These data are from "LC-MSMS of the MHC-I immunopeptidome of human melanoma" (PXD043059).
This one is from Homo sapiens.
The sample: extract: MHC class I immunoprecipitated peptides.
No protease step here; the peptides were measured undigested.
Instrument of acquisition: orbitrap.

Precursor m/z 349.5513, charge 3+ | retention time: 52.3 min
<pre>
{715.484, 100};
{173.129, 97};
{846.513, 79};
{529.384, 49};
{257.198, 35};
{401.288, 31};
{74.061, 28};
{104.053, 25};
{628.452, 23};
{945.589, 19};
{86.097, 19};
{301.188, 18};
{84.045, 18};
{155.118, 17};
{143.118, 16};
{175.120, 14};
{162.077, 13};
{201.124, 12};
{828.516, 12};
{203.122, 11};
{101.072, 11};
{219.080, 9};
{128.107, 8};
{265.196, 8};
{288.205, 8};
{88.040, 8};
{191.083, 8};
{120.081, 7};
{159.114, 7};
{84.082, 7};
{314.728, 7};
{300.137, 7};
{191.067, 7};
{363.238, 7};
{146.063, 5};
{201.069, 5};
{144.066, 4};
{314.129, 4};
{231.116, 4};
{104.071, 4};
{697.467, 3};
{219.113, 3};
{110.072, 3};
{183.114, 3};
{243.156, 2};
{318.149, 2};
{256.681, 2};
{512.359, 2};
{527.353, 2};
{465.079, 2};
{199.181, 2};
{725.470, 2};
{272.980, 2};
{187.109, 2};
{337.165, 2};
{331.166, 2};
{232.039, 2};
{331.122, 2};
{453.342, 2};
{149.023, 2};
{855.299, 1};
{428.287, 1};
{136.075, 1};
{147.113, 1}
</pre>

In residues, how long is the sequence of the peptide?
Residues: 9.

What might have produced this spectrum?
{"TVMSVKIIR": "firm"}

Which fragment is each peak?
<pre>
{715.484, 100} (y6);
{173.129, 97} (a2);
{846.513, 79} (n/a);
{529.384, 49} (y4);
{257.198, 35} (n/a);
{401.288, 31} (y3);
{74.061, 28} (a1);
{104.053, 25} (M immonium);
{628.452, 23} (y5);
{945.589, 19} (y8);
{86.097, 19} (L/I immonium);
{301.188, 18} (n/a);
{84.045, 18} (n/a);
{155.118, 17} (n/a);
{143.118, 16} (n/a);
{175.120, 14} (y1);
{162.077, 13} (n/a);
{201.124, 12} (b2);
{828.516, 12} (y7-H2O);
{203.122, 11} (internal VM-CO);
{101.072, 11} (n/a);
{219.080, 9} (internal MS);
{128.107, 8} (n/a);
{265.196, 8} (y4++);
{288.205, 8} (y2);
{88.040, 8} (n/a);
{191.083, 8} (n/a);
{120.081, 7} (n/a);
{159.114, 7} (internal SV-CO);
{84.082, 7} (K-NH3 immonium);
{314.728, 7} (y5++);
{300.137, 7} (internal VMS-H2O);
{191.067, 7} (n/a);
{363.238, 7} (n/a);
{146.063, 5} (n/a);
{201.069, 5} (internal MS-H2O);
{144.066, 4} (n/a);
{314.129, 4} (n/a);
{231.116, 4} (internal VM);
{104.071, 4} (n/a);
{697.467, 3} (y6-H2O);
{219.113, 3} (n/a);
{110.072, 3} (n/a);
{183.114, 3} (b2-H2O);
{243.156, 2} (n/a);
{318.149, 2} (internal VMS);
{256.681, 2} (y4-NH3++);
{512.359, 2} (y4-NH3);
{527.353, 2} (n/a);
{465.079, 2} (n/a);
{199.181, 2} (n/a);
{725.470, 2} (n/a);
{272.980, 2} (n/a);
{187.109, 2} (internal SV);
{337.165, 2} (n/a);
{331.166, 2} (n/a);
{232.039, 2} (n/a);
{331.122, 2} (n/a);
{453.342, 2} (n/a);
{149.023, 2} (n/a);
{855.299, 1} (n/a);
{428.287, 1} (internal SVKI);
{136.075, 1} (n/a);
{147.113, 1} (n/a)
</pre>

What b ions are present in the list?
b2.

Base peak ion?
At m/z 715.484: y6, corresponding to the last 6 residues (SVKIIR), charge 1+.